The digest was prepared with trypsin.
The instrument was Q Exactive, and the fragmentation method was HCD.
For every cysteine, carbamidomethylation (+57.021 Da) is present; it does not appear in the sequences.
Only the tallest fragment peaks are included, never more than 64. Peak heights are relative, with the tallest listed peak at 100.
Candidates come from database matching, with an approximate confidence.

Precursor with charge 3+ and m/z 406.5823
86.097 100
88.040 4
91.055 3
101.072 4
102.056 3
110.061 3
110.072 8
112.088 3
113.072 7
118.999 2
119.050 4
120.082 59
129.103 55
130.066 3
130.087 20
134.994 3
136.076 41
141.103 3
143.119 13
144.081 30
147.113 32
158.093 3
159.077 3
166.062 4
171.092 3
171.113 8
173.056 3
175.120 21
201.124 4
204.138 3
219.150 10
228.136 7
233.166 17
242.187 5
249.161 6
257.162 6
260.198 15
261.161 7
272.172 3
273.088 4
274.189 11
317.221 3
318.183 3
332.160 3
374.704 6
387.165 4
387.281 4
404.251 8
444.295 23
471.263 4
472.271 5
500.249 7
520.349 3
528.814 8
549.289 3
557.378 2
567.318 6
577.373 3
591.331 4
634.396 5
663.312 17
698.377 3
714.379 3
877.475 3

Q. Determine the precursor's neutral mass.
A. Take the m/z, subtract 1.00728, multiply what remains by 3, and you get 1216.725 Da.

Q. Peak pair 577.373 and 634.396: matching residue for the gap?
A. Observed difference: 57.023. Matching residue: glycine (G). Residue mass: 57.021.

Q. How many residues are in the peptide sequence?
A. The peptide is 12 residues long.

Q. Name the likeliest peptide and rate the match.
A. LKVAGDGGLFIK
Certainty: firm

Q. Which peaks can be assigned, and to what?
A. 147.113 is y1, 260.198 is y2, 204.138 is y3++, 520.349 is y4, 577.373 is y5, 634.396 is y6, 877.475 is y9, 242.187 is b2, 129.103 is y1-H2O, 130.087 is y1-NH3, 567.318 is b6-NH3, 471.263 is b10-NH3++, 228.136 is internal-VAG, 318.183 is internal-GLF, 86.097 is L/I immonium, 88.040 is D immonium, 120.082 is F immonium

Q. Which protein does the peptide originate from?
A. Strongly similar to cd1 nitrite reductase NirS (nirS, Q1Q4F5, Kuenenia stuttgartiensis), residues 504 to 515.

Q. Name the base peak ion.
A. The signal at m/z 86.097 is annotated L/I immonium: the immonium ion of leucine or isoleucine.

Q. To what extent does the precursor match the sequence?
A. The m/z calculates to 406.5799, so the error is +5.8 ppm.